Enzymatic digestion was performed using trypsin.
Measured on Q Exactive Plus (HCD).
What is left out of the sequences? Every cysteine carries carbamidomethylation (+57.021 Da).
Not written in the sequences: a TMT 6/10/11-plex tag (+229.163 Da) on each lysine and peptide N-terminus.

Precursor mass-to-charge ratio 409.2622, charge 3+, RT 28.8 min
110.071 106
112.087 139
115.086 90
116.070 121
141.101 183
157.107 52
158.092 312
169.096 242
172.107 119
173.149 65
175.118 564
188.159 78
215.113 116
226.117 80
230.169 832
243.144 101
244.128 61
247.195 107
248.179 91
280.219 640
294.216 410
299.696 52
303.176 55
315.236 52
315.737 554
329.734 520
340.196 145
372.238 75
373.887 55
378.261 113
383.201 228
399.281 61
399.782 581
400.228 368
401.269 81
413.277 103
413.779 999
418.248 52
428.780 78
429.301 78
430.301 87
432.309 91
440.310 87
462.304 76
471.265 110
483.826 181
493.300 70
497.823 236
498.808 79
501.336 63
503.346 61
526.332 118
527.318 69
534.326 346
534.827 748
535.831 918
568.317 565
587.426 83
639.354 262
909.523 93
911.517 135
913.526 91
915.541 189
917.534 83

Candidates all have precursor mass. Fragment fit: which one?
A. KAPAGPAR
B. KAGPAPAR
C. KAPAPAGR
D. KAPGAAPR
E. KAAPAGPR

Choose C, KAPAPAGR. b and y ions matched in the spectrum: 12 for A, 8 for B, 14 for C, 10 for D and 9 for E.

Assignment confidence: almost certain, 99%
Fragment matches:
R-NH3 immonium 112.087
y1-H2O 157.107
y1-NH3 158.092
y1 175.118
y2-NH3 215.113
internal PAG 226.117
whole tag 230.169
b1^2 294.216
y3 303.176
b2^2 329.734
b3^2 378.261
y4-NH3 383.201
y4 400.228
b4^2 413.779
b5^2 462.304
y5 471.265
b6^2 497.823
b7^2 526.332
y6 568.317
b1 587.426
y7 639.354